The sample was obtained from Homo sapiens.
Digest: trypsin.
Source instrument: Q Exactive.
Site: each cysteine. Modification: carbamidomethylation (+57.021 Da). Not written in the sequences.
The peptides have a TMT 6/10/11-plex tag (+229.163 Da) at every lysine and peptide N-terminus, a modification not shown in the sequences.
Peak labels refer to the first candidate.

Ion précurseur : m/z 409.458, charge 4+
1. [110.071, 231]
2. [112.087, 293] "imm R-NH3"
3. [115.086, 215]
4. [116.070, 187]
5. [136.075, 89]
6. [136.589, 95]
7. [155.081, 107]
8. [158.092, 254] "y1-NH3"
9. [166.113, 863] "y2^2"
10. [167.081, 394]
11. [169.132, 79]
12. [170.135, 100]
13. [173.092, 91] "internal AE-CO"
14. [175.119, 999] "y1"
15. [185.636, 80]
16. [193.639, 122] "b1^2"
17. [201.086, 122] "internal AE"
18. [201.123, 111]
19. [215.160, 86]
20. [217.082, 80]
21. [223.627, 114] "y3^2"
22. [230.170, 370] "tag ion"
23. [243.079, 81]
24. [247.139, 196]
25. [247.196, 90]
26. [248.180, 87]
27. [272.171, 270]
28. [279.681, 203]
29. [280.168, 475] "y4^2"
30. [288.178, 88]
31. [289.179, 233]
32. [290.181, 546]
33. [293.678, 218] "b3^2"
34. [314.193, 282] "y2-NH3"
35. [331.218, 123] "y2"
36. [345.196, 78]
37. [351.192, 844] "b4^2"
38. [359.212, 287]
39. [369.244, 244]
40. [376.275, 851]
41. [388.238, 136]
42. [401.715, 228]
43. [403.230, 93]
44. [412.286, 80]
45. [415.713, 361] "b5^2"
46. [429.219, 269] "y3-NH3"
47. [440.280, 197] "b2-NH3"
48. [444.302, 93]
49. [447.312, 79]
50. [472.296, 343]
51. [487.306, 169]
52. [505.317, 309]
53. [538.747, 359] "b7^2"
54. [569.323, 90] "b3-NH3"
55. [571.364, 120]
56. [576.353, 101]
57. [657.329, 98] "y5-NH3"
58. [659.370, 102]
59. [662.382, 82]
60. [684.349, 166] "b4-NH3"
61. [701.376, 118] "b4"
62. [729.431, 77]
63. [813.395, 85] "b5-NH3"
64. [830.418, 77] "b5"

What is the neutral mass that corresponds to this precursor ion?
M = (m/z − 1.00728) × 4 = 1633.803 Da.

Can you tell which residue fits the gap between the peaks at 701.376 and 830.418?
It works out to 129.042, which fits glutamate (E) (residue mass 129.043).

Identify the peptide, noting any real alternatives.
1. RAEDEMDLDRR, probability 0.99

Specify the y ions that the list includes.
y1, y2, y3 and y4.

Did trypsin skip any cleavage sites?
The peptide has 2, after R1 and R10.